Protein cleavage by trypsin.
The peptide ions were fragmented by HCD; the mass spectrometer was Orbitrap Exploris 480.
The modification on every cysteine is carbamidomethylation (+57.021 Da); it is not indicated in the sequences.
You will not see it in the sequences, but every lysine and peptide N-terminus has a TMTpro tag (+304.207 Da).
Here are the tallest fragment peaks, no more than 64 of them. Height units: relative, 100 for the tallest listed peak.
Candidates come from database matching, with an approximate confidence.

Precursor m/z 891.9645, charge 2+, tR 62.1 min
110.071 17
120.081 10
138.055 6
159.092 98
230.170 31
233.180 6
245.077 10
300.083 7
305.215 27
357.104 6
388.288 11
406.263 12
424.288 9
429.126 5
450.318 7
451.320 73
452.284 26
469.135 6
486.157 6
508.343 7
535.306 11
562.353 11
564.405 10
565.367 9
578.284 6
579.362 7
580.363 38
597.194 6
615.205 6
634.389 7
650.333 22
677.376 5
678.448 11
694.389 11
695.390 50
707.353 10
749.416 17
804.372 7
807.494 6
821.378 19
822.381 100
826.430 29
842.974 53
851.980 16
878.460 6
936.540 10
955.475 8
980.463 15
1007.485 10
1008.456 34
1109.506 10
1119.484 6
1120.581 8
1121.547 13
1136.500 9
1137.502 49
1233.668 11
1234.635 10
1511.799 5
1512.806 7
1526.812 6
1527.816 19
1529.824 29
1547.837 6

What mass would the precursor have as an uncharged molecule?
The value is 1781.914 Da, the product of (m/z − 1.00728) and 2.

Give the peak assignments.
451.320  y1 +K
564.405  y2 +L
678.448  y3 +N
807.494  y4 +E
936.540  y5 +E
452.284  b1 +F
565.367  b2 +L
1120.581  y7-H3PO4
1233.668  y8-H3PO4
634.389  b3-H3PO4
749.416  b4-H3PO4
878.460  b5-H3PO4
1121.547  b7-H3PO4
1234.635  b8-H3PO4
424.288  a1
842.974  precursor-H3PO4++
120.081  imm. F
305.215  tag ion

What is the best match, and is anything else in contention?
#1 FLS[Phospho]DEENLK (almost certain)

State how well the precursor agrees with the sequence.
The expected m/z is 891.9622, making the error +2.6 ppm.

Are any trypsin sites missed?
It has none.

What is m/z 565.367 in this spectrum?
m/z 565.367 corresponds to b2, i.e. the first 2 residues (FL), charge 1+.

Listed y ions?
y1, y2, y3, y4 and y5.